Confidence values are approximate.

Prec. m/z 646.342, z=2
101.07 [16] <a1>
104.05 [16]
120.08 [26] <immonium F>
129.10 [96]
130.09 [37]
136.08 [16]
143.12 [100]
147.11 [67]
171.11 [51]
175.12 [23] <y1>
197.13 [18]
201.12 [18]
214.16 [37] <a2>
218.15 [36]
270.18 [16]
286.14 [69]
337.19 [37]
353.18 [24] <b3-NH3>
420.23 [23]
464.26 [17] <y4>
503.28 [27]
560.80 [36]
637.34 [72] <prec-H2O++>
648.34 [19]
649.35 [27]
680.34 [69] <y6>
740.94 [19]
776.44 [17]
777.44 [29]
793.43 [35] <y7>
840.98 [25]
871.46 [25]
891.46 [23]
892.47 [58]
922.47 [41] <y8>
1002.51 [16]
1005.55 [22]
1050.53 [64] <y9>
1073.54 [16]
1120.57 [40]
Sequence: QIQEISEAFAR [secure, 99%]
Monoisotopic mass: 1290.6568 Da
Explained intensity: 30%
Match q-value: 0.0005
From protein: fructose-bisphosphate aldolase (C3Y92_01955, A0A4P6HJS8)
Likely co-fragmented peptide: GLDLDKLDMAAK, charge 2, m/z 645.35; its peaks: 147.11 is y1, 171.11 is b2, 218.15 is y2, 286.14 is b3, 420.23 is y4, 648.34 is y6, 776.44 is y7, 891.46 is y8

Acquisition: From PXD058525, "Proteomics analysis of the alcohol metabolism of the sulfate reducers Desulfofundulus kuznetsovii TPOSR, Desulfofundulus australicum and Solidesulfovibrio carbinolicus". The sample: material: cells; genotype: wild type; treatment: electron donor: methanol; dose: 20 mM; medium: sulfate basal medium with cobalt and vitamin B12; time: mid-exponential phase. The proteins were cleaved with trypsin. Spectra from Orbitrap Exploris 480, fragmentation method HCD.